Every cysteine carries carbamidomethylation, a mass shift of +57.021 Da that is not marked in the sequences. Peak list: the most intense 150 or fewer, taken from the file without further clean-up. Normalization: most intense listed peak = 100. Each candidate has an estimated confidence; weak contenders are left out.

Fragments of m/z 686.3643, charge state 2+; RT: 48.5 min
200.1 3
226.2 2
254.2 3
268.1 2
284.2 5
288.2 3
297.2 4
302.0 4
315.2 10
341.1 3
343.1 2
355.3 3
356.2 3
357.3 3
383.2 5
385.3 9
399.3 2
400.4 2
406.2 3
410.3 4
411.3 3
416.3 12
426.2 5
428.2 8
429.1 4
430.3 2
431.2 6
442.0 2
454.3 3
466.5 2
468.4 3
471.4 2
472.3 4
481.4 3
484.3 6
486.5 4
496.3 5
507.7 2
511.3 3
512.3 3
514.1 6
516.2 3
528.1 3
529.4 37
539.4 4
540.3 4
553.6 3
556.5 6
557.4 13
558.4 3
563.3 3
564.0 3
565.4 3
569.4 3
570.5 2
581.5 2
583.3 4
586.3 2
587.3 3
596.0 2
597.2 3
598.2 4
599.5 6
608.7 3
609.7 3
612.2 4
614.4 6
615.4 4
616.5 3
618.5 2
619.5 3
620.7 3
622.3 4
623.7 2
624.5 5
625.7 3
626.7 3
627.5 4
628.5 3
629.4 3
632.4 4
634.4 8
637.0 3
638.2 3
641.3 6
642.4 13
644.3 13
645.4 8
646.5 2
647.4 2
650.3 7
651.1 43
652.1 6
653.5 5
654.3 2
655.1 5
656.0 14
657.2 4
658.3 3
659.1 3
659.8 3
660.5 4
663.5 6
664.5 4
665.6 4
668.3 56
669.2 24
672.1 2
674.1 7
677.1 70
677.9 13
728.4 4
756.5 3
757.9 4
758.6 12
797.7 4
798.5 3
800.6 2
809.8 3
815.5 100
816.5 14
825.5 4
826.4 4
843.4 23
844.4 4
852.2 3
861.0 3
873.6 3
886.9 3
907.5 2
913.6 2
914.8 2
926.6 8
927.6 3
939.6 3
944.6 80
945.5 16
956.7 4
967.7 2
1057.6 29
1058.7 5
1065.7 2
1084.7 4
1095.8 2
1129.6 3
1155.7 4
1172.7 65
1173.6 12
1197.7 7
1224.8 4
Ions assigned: 288.2 = y2 +LR, 416.3 = y3 +Q, 529.4 = y4 +I, 644.3 = y5 +D, 758.6 = y6 +N, 815.5 = y7 +G, 944.6 = y8 +E, 1057.6 = y9 +I, 1172.7 = y10 +D, 651.1 = y11^2 +K, 200.1 = b2 +AK, 315.2 = b3 +D, 428.2 = b4 +I, 557.4 = b5 +E, 614.4 = b6 +G, 728.4 = b7 +N, 843.4 = b8 +D, 1084.7 = b10 +IQ, 1197.7 = b11 +L, 297.2 = b3-H2O, 410.3 = b4-H2O, 539.4 = b5-H2O, 540.3 = b5-NH3, 677.1 = prec-H2O^2, 558.4 = b5 13C, 816.5 = y7 13C, 844.4 = b8 13C, 945.5 = y8 13C, 1058.7 = y9 13C, 1173.6 = y10 13C
Peptide matches:
1. AKDIEGNDIQLR	0.99
Modified residues: none; Molecular formula: C57H98N18O21; Explained intensity: 54%; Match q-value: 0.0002; Order taken from the database: none

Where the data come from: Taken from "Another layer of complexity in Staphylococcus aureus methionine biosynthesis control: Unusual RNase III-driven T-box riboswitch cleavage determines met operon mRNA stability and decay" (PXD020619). organism=Staphylococcus aureus subsp. aureus str. Newman. Protease used: trypsin. MS/MS fragmentation: CID. Expect fragment mass errors of up to 0.5 m/z.